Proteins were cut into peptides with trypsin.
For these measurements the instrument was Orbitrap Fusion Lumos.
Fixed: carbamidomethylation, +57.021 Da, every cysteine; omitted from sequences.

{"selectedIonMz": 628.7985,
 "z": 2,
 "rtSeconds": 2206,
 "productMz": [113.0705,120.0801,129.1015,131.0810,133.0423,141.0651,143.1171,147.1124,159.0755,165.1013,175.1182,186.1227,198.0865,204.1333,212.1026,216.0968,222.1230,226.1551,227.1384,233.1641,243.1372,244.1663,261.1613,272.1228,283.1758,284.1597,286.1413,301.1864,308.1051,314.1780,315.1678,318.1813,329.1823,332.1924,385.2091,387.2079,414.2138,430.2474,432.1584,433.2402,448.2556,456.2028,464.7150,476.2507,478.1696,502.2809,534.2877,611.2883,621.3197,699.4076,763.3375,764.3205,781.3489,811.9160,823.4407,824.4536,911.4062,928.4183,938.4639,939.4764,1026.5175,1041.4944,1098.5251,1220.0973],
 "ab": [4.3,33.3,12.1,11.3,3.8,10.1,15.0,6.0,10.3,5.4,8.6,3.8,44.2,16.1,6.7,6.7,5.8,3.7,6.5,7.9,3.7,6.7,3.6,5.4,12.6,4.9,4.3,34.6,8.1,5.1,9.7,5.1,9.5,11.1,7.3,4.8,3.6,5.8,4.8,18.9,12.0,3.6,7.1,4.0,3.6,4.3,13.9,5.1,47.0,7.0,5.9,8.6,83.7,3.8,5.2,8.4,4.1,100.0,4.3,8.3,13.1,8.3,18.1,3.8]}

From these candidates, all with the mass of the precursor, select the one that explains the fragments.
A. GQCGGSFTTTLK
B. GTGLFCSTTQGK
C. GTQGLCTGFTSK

The answer is B. The counts of b and y ions that match are 1 for A, 15 for B and 3 for C.

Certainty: 0.99
Interpreted peaks: 120.0801 Imm-F; 129.1015 y1-H2O; 131.0810 a2; 133.0423 Imm-C(cam); 141.0651 b2-H2O; 147.1124 y1; 159.0755 b2; 186.1227 y2-H2O; 198.0865 b3-H2O; 204.1333 y2; 216.0968 b3; 233.1641 int LF-CO; 261.1613 int LF; 301.1864 a4; 308.1051 int FC; 315.1678 y3-NH3; 318.1813 int GLF; 329.1823 b4; 332.1924 y3; 433.2402 y4; 448.2556 a5; 456.2028 y8-NH3²⁺; 464.7150 y8²⁺; 476.2507 b5; 534.2877 y5; 621.3197 y6; 763.3375 y7-H2O; 764.3205 y7-NH3; 781.3489 y7; 928.4183 y8; 1041.4944 y9; 1098.5251 y10